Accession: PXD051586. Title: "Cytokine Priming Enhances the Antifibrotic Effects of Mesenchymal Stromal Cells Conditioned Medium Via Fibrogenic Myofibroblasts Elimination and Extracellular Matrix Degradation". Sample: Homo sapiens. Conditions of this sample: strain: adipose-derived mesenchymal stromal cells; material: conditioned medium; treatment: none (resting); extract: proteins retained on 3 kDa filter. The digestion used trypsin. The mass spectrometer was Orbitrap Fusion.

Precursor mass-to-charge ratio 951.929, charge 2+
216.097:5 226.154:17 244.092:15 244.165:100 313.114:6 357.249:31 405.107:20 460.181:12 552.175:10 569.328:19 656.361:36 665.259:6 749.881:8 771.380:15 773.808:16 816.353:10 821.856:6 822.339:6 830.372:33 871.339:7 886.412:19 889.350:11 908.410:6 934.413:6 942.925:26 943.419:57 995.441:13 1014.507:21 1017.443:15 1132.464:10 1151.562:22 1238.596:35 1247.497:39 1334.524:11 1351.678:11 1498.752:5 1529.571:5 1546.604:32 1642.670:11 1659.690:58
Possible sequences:
#1 NEC[+58.0055]FLSHKDDSPDLPK, probability 99%
Mods: carboxymethylation on C3
Elemental formula: C81H123N21O30S
Calculated mass: 1901.8465 Da
Explained intensity: 88%
Bonds covered: 12 of 15
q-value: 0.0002
Protein: Albumin (ALB, P02769)
Location: 123-138
Precursor neutral mass: 1901.843 Da
Fragment matches: [(216.10, "a2+"), (226.15, "y2-H2O+"), (244.09, "b2+"), (244.17, "y2+"), (357.25, "y3+"), (405.11, "b3+"), (552.18, "b4+"), (569.33, "y5+"), (656.36, "y6+"), (665.26, "b5+"), (749.88, "y13++"), (771.38, "y7+"), (773.81, "b13++"), (871.34, "b7-H2O+"), (886.41, "y8+"), (889.35, "b7+"), (942.93, "p-H2O++"), (943.42, "p-NH3++"), (1014.51, "y9+"), (1017.44, "b8+"), (1132.46, "b9+"), (1151.56, "y10+"), (1238.60, "y11+"), (1247.50, "b10+"), (1334.52, "b11+"), (1351.68, "y12+"), (1498.75, "y13+"), (1529.57, "b13-NH3+"), (1546.60, "b13+"), (1642.67, "b14-NH3+"), (1659.69, "b14+")]